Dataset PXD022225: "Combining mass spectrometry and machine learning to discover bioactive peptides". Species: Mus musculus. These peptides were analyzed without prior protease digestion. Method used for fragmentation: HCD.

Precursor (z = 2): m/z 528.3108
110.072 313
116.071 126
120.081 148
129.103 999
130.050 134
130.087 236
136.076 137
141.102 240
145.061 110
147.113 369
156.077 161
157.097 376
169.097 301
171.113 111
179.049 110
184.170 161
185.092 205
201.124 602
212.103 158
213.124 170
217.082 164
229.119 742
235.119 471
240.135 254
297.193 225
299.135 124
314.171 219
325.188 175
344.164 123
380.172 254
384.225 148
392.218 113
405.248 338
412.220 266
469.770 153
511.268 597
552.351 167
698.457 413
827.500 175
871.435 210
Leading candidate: VEEPKNLVK - 0.90
Mods: none | Elemental formula: C47H82N12O15 | Error: +4.5 ppm | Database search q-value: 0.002 | Observed mass: 1054.607 Da | Order not shown by the fragments: V1-E2, P4-V8
Peak annotations:
129.103 y1-H2O
130.087 y1-NH3
147.113 y1
201.124 a2
229.119 b2
405.248 y7-H2O²⁺
469.770 y8-H2O²⁺
552.351 int. PKNLV
698.457 y6
827.500 y7